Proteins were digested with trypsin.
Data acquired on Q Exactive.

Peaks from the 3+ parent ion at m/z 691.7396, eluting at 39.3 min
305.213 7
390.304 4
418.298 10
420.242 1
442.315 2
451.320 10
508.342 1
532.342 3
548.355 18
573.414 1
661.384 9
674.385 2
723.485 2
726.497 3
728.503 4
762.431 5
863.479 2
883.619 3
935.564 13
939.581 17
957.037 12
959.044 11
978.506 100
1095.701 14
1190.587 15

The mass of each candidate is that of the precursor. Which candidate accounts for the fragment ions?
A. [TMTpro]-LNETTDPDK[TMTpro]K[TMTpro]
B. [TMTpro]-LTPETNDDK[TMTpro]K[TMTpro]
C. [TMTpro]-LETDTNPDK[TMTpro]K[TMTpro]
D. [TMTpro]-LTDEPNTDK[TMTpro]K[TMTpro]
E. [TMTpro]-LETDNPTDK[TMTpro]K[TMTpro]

A, peptide [TMTpro]-LNETTDPDK[TMTpro]K[TMTpro].

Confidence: 99%
Fragment annotation:
* 305.213 = cleaved tag
* 390.304 = a1
* 418.298 = b1
* 442.315 = y2²⁺
* 451.320 = y1
* 532.342 = b2
* 548.355 = y4²⁺
* 661.384 = b3
* 762.431 = b4
* 863.479 = b5
* 883.619 = y2
* 978.506 = b6
* 1095.701 = y4
* 1190.587 = b8